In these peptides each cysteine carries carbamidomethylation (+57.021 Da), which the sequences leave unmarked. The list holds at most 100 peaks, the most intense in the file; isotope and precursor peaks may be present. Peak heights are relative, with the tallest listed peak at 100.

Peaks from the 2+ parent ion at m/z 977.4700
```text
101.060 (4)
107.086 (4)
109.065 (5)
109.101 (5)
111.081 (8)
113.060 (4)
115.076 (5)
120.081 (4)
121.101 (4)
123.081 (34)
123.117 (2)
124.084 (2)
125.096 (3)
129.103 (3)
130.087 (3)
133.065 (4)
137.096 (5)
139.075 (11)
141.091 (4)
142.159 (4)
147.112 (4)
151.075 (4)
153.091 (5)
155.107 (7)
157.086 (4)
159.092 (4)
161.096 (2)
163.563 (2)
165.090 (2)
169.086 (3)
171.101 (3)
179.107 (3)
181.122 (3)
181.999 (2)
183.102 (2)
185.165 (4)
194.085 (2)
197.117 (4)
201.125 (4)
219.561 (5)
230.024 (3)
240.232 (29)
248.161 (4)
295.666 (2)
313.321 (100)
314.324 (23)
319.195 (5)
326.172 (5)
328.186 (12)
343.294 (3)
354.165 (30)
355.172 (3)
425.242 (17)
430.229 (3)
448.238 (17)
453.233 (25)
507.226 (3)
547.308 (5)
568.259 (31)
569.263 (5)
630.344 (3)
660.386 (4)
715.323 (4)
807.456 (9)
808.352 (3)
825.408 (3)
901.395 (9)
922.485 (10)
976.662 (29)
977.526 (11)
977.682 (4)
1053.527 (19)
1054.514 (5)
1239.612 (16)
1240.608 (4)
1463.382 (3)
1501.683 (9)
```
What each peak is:
- y1+, 147.112
- y2+, 248.161
- y3+, 319.195
- y4+, 448.238
- y5+, 547.308
- y6+, 660.386
- y7+, 807.456
- y8+, 922.485
- y9+, 1053.527
- y10+, 1239.612
- y12+, 1501.683
- b3+, 354.165
- b4+, 453.233
- b5+, 568.259
- b6+, 715.323
- b7+, 901.395
- y1-H2O+, 129.103
- y1-NH3+, 130.087
- y4-H2O+, 430.229
- a3+, 326.172
- int LVD, 328.186
- int MDFL, 507.226
- imm(F), 120.081
- imm(W), 159.092
- b3+ iso1, 355.172
- b5+ iso1, 569.263
- y10+ iso1, 1240.608
Top hit: [-17.0265]-QELVDFWMDFLVEATK [very high, 99%]
Mods: cyclisation to pyroglutamate on the N-terminus
Monoisotopic mass: 1952.9230 Da
Bonds covered: 13 of 15
Organism: Homo sapiens

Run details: Derived from Homo sapiens. Recorded for this sample: tag: FLAG. Cleaved with trypsin. Peptides were fragmented with HCD.